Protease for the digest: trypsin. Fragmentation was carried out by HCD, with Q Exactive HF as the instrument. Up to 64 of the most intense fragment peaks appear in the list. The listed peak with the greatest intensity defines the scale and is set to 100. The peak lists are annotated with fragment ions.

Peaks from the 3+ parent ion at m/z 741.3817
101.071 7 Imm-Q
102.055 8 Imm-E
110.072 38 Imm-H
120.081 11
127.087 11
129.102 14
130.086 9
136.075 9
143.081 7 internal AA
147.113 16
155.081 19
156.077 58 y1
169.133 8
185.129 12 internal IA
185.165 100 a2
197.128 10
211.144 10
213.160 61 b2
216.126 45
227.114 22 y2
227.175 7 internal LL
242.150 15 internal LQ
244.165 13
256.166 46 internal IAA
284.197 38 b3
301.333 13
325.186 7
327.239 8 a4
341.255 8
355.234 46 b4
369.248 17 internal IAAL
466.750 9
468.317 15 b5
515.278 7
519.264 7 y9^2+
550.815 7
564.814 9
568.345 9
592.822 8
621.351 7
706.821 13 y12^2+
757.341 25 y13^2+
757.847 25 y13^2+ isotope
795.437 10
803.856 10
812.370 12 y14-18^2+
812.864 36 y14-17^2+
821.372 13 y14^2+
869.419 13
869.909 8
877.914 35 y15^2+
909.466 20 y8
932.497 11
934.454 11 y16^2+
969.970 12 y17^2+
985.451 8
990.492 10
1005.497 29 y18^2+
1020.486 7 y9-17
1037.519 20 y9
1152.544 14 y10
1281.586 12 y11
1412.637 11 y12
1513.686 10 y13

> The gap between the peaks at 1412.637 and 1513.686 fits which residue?
gap=101.049; residue=threonine (T); residue mass=101.048

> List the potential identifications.
VIAALLQTMEDQGNQRVQAH (0.99)

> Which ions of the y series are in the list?
y1, y2, y8, y9, y10, y11, y12, y13, y14, y15, y16, y17 and y18.

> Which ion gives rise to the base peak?
Ion: a2. m/z: 185.165. Corresponds to the first 2 residues (VI), charge 1+, minus CO.

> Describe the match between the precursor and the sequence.
The theoretical value, m/z 741.3831, yields a relative error of -1.8 ppm.